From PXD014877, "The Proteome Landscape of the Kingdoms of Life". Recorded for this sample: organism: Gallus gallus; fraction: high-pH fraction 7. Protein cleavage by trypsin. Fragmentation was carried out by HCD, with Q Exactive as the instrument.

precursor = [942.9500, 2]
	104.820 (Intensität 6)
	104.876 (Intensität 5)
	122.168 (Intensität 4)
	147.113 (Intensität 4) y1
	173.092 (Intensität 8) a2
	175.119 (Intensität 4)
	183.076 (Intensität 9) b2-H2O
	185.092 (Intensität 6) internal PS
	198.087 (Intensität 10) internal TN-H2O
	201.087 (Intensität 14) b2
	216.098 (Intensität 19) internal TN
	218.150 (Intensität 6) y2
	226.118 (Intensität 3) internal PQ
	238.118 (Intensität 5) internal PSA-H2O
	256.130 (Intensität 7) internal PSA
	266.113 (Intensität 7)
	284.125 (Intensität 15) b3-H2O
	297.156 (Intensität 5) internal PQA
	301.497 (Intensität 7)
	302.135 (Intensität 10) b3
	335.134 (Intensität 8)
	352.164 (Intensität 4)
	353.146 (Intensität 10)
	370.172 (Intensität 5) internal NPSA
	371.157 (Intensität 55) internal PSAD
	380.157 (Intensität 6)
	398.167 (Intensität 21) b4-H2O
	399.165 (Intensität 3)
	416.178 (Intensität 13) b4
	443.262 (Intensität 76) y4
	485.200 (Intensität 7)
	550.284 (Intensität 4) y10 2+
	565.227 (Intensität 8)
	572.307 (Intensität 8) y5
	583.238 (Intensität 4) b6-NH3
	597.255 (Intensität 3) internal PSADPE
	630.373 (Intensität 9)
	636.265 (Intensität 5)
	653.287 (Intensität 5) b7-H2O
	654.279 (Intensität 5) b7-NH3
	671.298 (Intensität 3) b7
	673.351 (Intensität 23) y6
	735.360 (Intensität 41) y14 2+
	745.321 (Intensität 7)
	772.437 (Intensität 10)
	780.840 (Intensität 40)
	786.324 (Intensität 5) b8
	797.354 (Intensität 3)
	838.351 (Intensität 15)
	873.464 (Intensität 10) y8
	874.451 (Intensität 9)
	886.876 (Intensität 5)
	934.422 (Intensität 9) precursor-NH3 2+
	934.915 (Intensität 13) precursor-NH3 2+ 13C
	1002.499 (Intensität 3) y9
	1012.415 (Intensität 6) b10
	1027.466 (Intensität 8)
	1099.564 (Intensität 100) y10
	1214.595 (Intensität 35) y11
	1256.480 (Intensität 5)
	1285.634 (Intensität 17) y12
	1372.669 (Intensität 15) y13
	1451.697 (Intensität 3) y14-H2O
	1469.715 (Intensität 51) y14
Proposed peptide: EATNPSADPETVTEPQAK, 90%
Modified residues: none; Theoretical neutral mass: 1883.8749 Da; Precursor error: +5.6 ppm; Explained intensity: 77%; Backbone bonds with an ion: 14 of 17; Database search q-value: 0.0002; Organism: Gallus gallus; Specificity: one end was not made by the enzyme; Order not shown by the fragments: E1-A2, T11-V12, P15-Q16